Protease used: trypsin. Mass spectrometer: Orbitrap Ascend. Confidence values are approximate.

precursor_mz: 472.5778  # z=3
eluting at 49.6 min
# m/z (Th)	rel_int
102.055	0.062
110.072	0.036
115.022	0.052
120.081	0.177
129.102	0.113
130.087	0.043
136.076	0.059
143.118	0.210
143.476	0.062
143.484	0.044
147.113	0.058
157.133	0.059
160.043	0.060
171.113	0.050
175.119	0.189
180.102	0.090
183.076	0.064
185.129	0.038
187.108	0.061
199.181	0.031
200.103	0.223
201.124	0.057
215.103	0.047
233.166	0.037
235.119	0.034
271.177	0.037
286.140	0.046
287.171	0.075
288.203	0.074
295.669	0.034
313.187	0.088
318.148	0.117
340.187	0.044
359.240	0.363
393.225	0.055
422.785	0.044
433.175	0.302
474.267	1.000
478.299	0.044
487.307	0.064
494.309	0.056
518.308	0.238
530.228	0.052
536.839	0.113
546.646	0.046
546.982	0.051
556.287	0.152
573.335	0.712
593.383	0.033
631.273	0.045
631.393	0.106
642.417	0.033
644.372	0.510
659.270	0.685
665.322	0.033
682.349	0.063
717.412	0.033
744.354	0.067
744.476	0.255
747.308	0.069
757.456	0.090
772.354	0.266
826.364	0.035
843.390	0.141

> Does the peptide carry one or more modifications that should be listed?
Yes. The peptide carries the following: carbamidomethylation on the N-terminus and oxidation on M2.

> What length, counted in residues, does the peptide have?
The peptide has 12 residues.

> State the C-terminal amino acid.
R (arginine).

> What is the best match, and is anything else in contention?
[+57.0215]-LM[+15.9949]DPELAVDALR
Certainty: 0.90
Could also be: nothing close

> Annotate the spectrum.
Imm-E (102.055), a1 (143.118), int(LA-28) (157.133), b1 (171.113), y1 (175.119), int(LA) (185.129), int(VD-28) (187.108), int(VD) (215.103), y2-17 (271.177), int(AVD) (286.140), y5^2 (287.171), y2 (288.203), b2 (318.148), int(PEL) (340.187), y3 (359.240), b3 (433.175), y4 (474.267), b4 (530.228), y5 (573.335), a5 (631.273), y6 (644.372), b5 (659.270), a6 (744.354), y7 (757.456), b6 (772.354), b7 (843.390)